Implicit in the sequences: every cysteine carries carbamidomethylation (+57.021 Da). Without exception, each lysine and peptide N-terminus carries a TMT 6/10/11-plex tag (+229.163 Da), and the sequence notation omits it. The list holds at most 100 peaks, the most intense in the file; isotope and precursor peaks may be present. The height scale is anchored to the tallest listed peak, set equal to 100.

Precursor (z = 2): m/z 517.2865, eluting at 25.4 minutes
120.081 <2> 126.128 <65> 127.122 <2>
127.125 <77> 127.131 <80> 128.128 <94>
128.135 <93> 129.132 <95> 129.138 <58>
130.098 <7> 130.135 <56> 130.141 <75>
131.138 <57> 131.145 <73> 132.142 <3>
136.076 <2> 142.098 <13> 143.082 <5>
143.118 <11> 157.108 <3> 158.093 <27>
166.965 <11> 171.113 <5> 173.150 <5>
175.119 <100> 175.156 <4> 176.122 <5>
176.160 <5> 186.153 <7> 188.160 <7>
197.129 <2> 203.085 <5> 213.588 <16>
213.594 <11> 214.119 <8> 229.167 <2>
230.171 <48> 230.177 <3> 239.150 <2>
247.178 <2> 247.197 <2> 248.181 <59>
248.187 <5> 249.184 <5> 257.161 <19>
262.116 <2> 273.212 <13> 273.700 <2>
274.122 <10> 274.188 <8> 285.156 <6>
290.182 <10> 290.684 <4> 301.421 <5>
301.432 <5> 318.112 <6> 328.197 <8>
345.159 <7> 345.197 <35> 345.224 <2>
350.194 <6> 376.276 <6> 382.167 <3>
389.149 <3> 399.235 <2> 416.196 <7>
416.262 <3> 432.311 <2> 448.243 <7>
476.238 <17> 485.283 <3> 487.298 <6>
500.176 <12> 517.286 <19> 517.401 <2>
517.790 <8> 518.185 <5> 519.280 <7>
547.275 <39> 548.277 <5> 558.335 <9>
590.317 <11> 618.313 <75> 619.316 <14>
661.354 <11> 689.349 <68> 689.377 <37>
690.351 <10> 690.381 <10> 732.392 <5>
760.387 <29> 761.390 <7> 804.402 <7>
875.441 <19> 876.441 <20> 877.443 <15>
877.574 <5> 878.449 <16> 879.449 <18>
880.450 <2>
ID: DMAAAAVR
Match probability: 99%
PTMs: only the fixed ones | Chemical formula: C40[13C]4H77N12[15N]O13S | Precursor mass error: -0.4 ppm | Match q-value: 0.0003 | Protein: RNA 3'-terminal phosphate cyclase (RtcA, Q9D7H3) | Location: 209-216 | Protein's organism: Mus musculus | Precursor neutral mass: 1032.558 Da | Order taken from the database: none
Peaks accounted for: 126.128 is reporter | 127.122 is reporter | 127.125 is reporter | 127.131 is reporter | 128.128 is reporter | 128.135 is reporter | 129.132 is reporter | 129.138 is reporter | 130.135 is reporter | 130.141 is reporter | 131.138 is reporter | 131.145 is reporter | 132.142 is reporter M+1 | 143.082 is internal AA | 143.118 is internal AV-CO | 157.108 is y1-H2O+ | 158.093 is y1-NH3+ | 171.113 is internal AV | 175.119 is y1+ | 176.122 is y1+ M+1 | 203.085 is internal MA | 214.119 is internal AAA | 230.171 is intact tag | 257.161 is y2-NH3+ | 274.122 is internal MAA | 274.188 is y2+ | 285.156 is internal AAAA | 328.197 is y3-NH3+ | 345.159 is internal MAAA | 345.197 is b1+ | 345.224 is y3+ | 399.235 is y4-NH3+ | 416.262 is y4+ | 448.243 is a2+ | 476.238 is b2+ | 487.298 is y5+ | 517.286 is parent++ | 517.790 is parent++ M+1 | 519.280 is a3+ | 547.275 is b3+ | 548.277 is b3+ M+1 | 558.335 is y6+ | 590.317 is a4+ | 618.313 is b4+ | 619.316 is b4+ M+1 | 661.354 is a5+ | 689.349 is b5+ | 689.377 is y7+ | 690.351 is b5+ M+1 | 690.381 is y7+ M+1 | 732.392 is a6+ | 760.387 is b6+ | 761.390 is b6+ M+1

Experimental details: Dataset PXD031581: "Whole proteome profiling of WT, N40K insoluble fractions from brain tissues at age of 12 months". Species sampled: Mus musculus. Conditions of this sample: run type: fraction series; material: hippocampus; time: 12 months of age; extract: RIPA-insoluble fraction (8 M urea, 2% SDS); tmt mix: wild type and N40K transgenic; fraction: 34. The digestion used trypsin. Fragmentation was carried out by HCD, with Q Exactive HF as the instrument.